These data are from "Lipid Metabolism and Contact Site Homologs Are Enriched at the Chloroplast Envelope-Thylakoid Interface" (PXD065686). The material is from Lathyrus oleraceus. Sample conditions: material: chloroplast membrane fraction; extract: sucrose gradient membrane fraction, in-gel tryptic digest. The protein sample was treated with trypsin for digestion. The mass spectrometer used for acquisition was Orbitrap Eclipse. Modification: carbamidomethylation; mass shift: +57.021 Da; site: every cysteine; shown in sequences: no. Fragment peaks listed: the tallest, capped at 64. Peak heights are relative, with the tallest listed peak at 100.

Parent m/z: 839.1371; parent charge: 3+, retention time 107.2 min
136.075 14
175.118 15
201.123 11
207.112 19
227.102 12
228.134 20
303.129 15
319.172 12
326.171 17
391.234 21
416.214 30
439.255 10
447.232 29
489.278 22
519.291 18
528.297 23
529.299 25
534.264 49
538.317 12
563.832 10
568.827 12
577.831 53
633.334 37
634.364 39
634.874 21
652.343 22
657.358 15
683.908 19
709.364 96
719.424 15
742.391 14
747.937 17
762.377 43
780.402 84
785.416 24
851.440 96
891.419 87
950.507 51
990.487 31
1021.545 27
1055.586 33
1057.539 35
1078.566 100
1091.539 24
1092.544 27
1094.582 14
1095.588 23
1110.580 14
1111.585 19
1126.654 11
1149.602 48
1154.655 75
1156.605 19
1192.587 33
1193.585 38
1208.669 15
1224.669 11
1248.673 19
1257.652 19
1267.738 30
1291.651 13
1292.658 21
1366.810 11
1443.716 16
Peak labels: y12 = 1078.566, y7 = 709.364, y9 = 851.440, y8 = 780.402, b12 = 1154.655, b12++ = 577.831, y10 = 950.507, y13 = 1149.602, b11 = 1055.586, b13 = 1267.738, y11 = 1021.545, b11++ = 528.297, y6 = 652.343, y5 = 489.278, internal-VAG = 228.134, b14++ = 683.908, y14 = 1248.673, b11-H2O++ = 519.291, b16++ = 747.937, y1 = 175.118, b15++ = 719.424, Y immonium = 136.075, y3 = 319.172, b12-H2O++ = 568.827, b14 = 1366.810, b2 = 201.123, a12 = 1126.654
Putative peptide: LSSPARLATSAVIVAGAVAAGYGLGSR (99%)
Chemical formula: C110H187N33O34
Mass error: -0.9 ppm
Intensity explained: 51%
Measured neutral mass: 2514.389 Da